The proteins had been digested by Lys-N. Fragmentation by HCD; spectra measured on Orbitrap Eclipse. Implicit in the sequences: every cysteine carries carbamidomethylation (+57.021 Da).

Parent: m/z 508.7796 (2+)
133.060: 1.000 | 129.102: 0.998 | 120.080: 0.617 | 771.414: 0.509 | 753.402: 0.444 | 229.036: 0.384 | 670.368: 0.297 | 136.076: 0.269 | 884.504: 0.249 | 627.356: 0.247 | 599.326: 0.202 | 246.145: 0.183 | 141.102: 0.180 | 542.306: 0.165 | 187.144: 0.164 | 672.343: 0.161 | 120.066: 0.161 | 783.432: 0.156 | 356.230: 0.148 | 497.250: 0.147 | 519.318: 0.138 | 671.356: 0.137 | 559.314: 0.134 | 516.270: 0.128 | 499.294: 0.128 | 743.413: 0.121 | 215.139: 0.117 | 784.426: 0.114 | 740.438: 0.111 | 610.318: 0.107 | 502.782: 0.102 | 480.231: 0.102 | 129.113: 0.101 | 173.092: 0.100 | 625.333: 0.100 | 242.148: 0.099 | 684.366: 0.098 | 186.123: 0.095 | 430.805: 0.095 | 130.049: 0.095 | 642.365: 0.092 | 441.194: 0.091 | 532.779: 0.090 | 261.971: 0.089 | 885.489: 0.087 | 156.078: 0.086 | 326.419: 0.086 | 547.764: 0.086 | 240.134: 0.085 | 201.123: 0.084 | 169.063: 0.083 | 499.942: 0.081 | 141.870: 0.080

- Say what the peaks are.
  133.060 → y1
246.145 → y2
186.123 → b2
356.230 → b4
542.306 → b5
599.326 → b6
670.368 → b7
771.414 → b8
884.504 → b9
240.134 → b3-NH3
753.402 → b8-H2O

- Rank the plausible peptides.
  KGAVWGATLN - 99%

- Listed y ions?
  y1 and y2.

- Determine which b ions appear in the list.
  b2, b4, b5, b6, b7, b8 and b9.

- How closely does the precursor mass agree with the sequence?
  Calculated m/z 508.7798 implies an error of -0.4 ppm.